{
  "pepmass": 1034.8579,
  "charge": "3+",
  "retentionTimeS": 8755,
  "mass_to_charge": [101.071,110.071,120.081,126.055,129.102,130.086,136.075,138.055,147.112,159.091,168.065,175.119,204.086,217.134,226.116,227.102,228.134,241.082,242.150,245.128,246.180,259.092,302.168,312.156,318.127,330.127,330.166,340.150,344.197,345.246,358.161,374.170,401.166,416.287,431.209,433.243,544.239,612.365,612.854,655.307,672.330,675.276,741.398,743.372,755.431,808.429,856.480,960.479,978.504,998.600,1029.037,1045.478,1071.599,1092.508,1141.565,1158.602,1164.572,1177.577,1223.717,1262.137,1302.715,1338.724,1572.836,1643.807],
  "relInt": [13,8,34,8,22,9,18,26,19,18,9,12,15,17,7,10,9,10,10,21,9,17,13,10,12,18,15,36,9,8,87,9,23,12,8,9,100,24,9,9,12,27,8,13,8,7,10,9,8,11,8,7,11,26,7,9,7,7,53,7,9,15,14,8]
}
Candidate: [Formyl]-ETVWMLPEFGQLASFDPQGGLQNIAVVK - weak
Precursor neutral mass: 3101.552 Da
Fragment annotation: imm Q = 101.071, imm F = 120.081, y1-H2O = 129.102, y1-NH3 = 130.086, y1 = 147.112, imm W = 159.091, PQ internal = 226.116, PE internal = 227.102, NI internal = 228.134, b2-H2O = 241.082, QL internal = 242.150, y2 = 246.180, b2 = 259.092, WM internal = 318.127, a3 = 330.166, b3-H2O = 340.150, y3 = 345.246, b3 = 358.161, PEF internal = 374.170, y4 = 416.287, WML internal = 431.209, b4 = 544.239, y12++ = 612.365, PEFGQL internal = 672.330, b5 = 675.276, y10 = 998.600, y12 = 1223.717, y13 = 1338.724, y15 = 1572.836

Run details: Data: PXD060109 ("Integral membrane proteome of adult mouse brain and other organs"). Source organism: Mus musculus. Recorded for this sample: genotype: wild type; material: spleen; extract: integral membrane fraction (carbonate-extracted); time: adult. Digestion was done with trypsin.